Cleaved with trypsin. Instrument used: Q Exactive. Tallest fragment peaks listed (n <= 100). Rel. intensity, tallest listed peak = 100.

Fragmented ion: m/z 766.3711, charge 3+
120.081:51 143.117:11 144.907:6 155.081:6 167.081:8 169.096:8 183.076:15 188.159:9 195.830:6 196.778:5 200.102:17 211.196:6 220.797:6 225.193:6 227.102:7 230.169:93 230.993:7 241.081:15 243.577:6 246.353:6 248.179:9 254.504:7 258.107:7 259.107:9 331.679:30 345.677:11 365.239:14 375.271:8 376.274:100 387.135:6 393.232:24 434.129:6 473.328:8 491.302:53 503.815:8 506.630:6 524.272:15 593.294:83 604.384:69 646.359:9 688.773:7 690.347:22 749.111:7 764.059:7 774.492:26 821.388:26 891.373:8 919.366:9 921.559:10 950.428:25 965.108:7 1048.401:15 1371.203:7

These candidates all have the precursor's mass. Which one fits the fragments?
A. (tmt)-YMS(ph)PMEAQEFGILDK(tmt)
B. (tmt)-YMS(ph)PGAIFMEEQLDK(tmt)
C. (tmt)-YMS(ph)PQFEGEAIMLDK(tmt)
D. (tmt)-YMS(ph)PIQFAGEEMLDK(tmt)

Answer: A
The b and y ion matches total 9 for A, 5 for B, 5 for C and 5 for D.

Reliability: 99%
Annotated peaks: 120.081 Imm-F | 200.102 internal-AQ | 230.169 whole tag | 258.107 internal-QE | 365.239 a1 | 376.274 y1 | 393.232 b1 | 491.302 y2 | 524.272 b2 | 593.294 b3-H3PO4 | 604.384 y3 | 690.347 b4-H3PO4 | 774.492 y5 | 821.388 b5-H3PO4 | 891.373 a5 | 919.366 b5 | 921.559 y6 | 950.428 b6-H3PO4 | 1048.401 b6